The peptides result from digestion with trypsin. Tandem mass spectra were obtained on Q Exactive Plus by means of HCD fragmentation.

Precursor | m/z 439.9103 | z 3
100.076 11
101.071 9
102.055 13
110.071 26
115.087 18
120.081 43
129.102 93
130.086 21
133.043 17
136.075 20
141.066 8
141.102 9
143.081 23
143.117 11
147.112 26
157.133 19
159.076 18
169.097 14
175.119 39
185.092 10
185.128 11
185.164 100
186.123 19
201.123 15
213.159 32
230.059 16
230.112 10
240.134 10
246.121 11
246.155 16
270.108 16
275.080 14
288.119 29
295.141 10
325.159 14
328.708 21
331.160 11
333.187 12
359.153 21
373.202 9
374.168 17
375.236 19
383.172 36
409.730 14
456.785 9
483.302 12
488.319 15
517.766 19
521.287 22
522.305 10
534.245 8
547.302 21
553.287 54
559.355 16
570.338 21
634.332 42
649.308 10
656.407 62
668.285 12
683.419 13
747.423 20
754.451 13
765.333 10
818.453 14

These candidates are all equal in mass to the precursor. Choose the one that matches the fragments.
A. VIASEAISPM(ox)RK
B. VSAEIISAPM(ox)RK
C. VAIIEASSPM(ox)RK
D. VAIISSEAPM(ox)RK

Candidate A: VIASEAISPM(ox)RK. How many b and y ions does each candidate match? 9 for A, 4 for B, 4 for C and 3 for D.

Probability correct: 0.99
Annotation:
- imm. E, 102.055
- y1-18, 129.102
- y1-17, 130.086
- y1, 147.112
- a2, 185.164
- b2, 213.159
- internal-ASE-18, 270.108
- internal-ASE, 288.119
- internal-ASEA, 359.153
- y7^2, 409.730
- y4-64, 483.302
- y9^2, 517.766
- y10-64^2, 521.287
- y4, 547.302
- y10^2, 553.287
- y5-64, 570.338
- y5, 634.332
- y6-64, 683.419
- y6, 747.423
- y7-64, 754.451
- y7, 818.453